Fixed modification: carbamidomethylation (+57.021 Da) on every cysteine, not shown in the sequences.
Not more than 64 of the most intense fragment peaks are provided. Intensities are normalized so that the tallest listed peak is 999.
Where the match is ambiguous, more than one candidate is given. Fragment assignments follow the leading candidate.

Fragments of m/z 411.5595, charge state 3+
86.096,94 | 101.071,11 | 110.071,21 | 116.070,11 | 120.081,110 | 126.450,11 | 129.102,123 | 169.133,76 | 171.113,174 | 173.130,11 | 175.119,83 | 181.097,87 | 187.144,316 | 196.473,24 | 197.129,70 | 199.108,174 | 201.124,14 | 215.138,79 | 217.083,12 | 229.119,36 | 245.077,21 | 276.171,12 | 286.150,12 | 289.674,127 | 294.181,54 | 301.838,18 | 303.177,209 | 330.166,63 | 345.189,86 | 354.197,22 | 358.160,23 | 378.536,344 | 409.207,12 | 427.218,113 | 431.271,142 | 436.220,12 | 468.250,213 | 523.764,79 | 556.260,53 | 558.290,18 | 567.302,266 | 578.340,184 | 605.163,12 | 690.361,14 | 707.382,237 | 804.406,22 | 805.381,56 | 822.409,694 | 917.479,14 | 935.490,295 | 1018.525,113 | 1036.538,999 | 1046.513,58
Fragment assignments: 175.12 y(1), 303.18 y(2), 431.27 y(3), 578.34 y(4), 289.67 y(4)^2, 707.38 y(5), 354.20 y(5)^2, 822.41 y(6), 935.49 y(7), 468.25 y(7)^2, 1036.54 y(8), 567.30 y(9)^2, 378.54 y(9)^3, 197.13 b(2), 286.15 y(2)-NH3, 690.36 y(5)-NH3, 345.19 y(5)-H2O^2, 804.41 y(6)-H2O, 805.38 y(6)-NH3, 917.48 y(7)-H2O, 1018.53 y(8)-H2O, 558.29 y(9)-H2O^2, 169.13 a(2), 171.11 internal-PT-CO, 181.10 internal-PT-H2O, 187.14 internal-TL-CO, 199.11 internal-PT, 201.12 internal-LD-CO, 215.14 internal-TL, 217.08 internal-DE-CO, 229.12 internal-LD, 245.08 internal-DE, 276.17 internal-FK, 330.17 internal-TLD, 358.16 internal-LDE, 427.22 internal-PTLD, 556.26 internal-PTLDE, 86.10 imm(L/I), 101.07 imm(Q), 120.08 imm(F)
Possible identities:
1) VPTLDEFKQR [confident]
Modified residues: none
Calculated mass: 1231.6561 Da
Mass error: +0.5 ppm
Intensity explained: 93%
Backbone bonds with an ion: 9 of 9
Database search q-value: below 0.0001
Protein match: 5-methyltetrahydropteroyltriglutamate--homocysteine S-methyltransferase (SMACR_05345, A0A8S8ZWH3)
Taxon: Sordaria macrospora
Precursor neutral mass: 1231.657 Da

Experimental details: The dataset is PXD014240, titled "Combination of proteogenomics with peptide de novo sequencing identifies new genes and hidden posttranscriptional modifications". Origin (species): Sordaria macrospora. The sample: strain: R19027 (wild type); genotype: wild type; genome: PRJNA391581; material: mycelium; time: 7 days; medium: BMM liquid medium; method: trypsin digestion, pH 8. Cleavage enzyme: trypsin.